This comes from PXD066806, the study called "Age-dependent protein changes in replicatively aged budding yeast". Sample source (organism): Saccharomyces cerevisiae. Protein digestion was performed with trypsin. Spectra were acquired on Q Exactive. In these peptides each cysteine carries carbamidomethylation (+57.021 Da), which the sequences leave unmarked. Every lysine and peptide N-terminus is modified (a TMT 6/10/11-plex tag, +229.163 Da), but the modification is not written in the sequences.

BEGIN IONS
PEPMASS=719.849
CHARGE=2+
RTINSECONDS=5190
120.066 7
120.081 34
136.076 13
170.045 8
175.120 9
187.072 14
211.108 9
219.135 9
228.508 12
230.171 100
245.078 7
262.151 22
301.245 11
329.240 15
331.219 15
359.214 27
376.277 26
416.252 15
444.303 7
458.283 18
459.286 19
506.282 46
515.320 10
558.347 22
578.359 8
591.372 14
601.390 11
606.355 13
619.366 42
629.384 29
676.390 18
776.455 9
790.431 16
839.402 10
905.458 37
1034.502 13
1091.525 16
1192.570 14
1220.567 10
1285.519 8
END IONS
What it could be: {"EFIGNDEGEVT": "99%"}
PTMs: only the fixed ones; Calculated mass: 1437.6826 Da; Intensity explained: 59%; Cleavages seen: 10 of 10; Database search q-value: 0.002; Source protein: Glutamate synthase [NADH] (GLT1, Q12680); Position in protein: 2000-2010; Taxon: Saccharomyces cerevisiae; Measured neutral mass: 1437.683 Da; Order not fixed by the main ion series: none
Assigned peaks: 230.171 [whole tag], 506.282 [b2], 619.366 [b3], 905.458 [b6], 120.081 [imm F], 359.214 [b1], 676.390 [b4], 1091.525 [b8], 790.431 [b5], 331.219 [a1], 187.072 [int(EG)], 1192.570 [a9], 591.372 [a3], 1034.502 [b7], 1220.567 [b9], 219.135 [y2], 245.078 [int(DE)], 120.066 [y1]